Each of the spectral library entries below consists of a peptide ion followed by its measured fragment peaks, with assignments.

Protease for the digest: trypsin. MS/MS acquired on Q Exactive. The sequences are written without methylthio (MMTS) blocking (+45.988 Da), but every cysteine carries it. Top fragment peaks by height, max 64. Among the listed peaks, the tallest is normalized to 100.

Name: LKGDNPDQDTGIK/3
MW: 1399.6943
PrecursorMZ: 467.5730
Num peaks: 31
101.07 12 immonium Q
129.10 100 y_1-H2O
130.09 24 y_1-NH3
147.11 37 y_1
159.90 7
173.13 7
213.09 25 internal PD
213.11 7
238.12 8
242.19 9 b_2
258.61 7
260.20 9 y_2
278.60 9
293.08 7
296.12 8
317.22 14 y_3
333.70 7
353.15 7
414.23 13 b_4
418.27 32 y_4
437.22 17 y_8 2+
483.25 12
511.25 17 b_5-NH3
528.28 33 b_5
533.29 18 y_5
605.44 9
644.32 20 y_12 2+
661.35 28 y_6
776.38 12 y_7
787.73 7
788.76 8
Confidence: confident